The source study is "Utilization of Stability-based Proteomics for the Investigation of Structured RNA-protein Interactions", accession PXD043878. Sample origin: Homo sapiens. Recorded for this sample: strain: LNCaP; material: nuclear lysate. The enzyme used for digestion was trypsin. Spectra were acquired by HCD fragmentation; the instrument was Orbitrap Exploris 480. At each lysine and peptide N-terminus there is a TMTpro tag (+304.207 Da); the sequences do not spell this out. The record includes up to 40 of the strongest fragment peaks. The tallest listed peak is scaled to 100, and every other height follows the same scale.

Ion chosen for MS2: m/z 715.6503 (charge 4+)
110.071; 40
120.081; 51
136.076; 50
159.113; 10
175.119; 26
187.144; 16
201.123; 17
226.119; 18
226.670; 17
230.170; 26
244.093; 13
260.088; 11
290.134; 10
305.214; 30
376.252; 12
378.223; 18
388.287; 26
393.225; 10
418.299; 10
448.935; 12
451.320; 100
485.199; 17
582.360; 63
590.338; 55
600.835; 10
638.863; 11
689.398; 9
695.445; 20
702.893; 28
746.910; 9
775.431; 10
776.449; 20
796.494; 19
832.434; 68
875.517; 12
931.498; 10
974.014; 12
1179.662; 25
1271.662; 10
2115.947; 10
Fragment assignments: Imm-F = 120.081, internal LS = 201.123, internal PQ = 226.119, internal SGD = 260.088, cleaved tag = 305.214, y1 = 451.320, internal PQSGD = 485.199, y2 = 582.360, b7 2+ = 590.338, b8 2+ = 638.863, y3 = 695.445, b9 2+ = 702.893, y4 = 796.494, b12 2+ = 832.434, b15-H2O 2+ = 974.014, b7 = 1179.662
Top hit: RFELLSEPQSGDLTSVTLMK (90%)
PTMs: only the fixed ones
Chemical formula: C114[13C]14H213N27[15N]4O39S
Theoretical neutral mass: 2858.5709 Da
Mass error: +0.4 ppm
Intensity explained: 58%
Cleavages seen: 8 of 19
Precursor neutral mass: 2858.572 Da
Stretches of unproven order: R1-E7, S10-D12, L13-V16